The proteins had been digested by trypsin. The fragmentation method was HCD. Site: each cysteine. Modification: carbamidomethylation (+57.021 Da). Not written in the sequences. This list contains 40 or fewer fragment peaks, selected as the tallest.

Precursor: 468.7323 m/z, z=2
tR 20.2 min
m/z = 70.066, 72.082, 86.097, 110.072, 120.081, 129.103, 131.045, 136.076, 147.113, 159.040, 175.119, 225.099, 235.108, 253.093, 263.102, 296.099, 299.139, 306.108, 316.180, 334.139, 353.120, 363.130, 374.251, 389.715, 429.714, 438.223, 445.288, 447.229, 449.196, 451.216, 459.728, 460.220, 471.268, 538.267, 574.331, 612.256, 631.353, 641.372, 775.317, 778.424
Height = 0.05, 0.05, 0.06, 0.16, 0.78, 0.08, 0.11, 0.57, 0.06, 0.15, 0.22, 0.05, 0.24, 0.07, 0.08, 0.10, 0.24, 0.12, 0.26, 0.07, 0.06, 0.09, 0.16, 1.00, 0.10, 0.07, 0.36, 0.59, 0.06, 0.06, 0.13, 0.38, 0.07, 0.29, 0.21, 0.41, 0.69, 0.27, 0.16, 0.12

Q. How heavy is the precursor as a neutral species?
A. The neutral mass is 935.450 Da, from (m/z − 1.00728) × 2.

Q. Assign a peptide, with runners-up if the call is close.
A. (+43.01)-DFGEAAKR (0.99)

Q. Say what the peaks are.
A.
- y1, 175.119
- y3, 374.251
- y4, 445.288
- y5, 574.331
- y6, 631.353
- y6²⁺, 316.180
- y7, 778.424
- y7²⁺, 389.715
- b1, 159.040
- b2, 306.108
- b3, 363.130
- a1, 131.045
- p-H2O²⁺, 459.728
- p-NH3²⁺, 460.220
- internal FGE, 334.139
- imm(F), 120.081

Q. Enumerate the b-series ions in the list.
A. b1, b2 and b3.